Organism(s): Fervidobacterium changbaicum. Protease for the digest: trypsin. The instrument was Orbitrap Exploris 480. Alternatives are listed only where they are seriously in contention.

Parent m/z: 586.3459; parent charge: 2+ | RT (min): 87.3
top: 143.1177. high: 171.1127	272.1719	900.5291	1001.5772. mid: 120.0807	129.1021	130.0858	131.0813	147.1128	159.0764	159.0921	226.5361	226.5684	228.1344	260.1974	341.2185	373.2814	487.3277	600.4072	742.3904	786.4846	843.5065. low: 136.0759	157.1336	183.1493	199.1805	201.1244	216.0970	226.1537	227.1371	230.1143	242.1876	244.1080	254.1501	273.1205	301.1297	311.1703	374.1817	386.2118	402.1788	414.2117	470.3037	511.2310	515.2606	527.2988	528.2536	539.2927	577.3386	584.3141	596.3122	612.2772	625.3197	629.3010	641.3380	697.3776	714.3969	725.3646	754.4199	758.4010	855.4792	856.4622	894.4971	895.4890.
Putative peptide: GITGGWINLIK (confident)
Modifications: none
Monoisotopic mass: 1170.6761 Da
Precursor error: +1.0 ppm
From protein: YeeE/YedE family protein (CBS1_01885, A0ABX5QQ89)
Location: 220-230
Taxon: Fervidobacterium changbaicum
Fragment annotation: {"143.1177": "a2+", "171.1127": "b2+", "900.5291": "y8+", "1001.5772": "y9+", "147.1128": "y1+", "843.5065": "y7+", "600.4072": "y5+", "487.3277": "y4+", "129.1021": "y1-H2O+", "159.0764": "int. TG", "159.0921": "immonium W", "341.2185": "int. INL", "260.1974": "y2+", "228.1344": "int. IN", "786.4846": "y6+", "130.0858": "y1-NH3+", "131.0813": "int. TG-CO", "373.2814": "y3+", "402.1788": "int. TGGW", "301.1297": "int. GGW", "414.2117": "int. WIN", "244.1080": "int. GW", "311.1703": "b4-H2O+", "216.0970": "int. TGG", "254.1501": "b3-H2O+", "577.3386": "parent-H2O++", "242.1876": "y2-H2O+", "527.2988": "int. WINL"}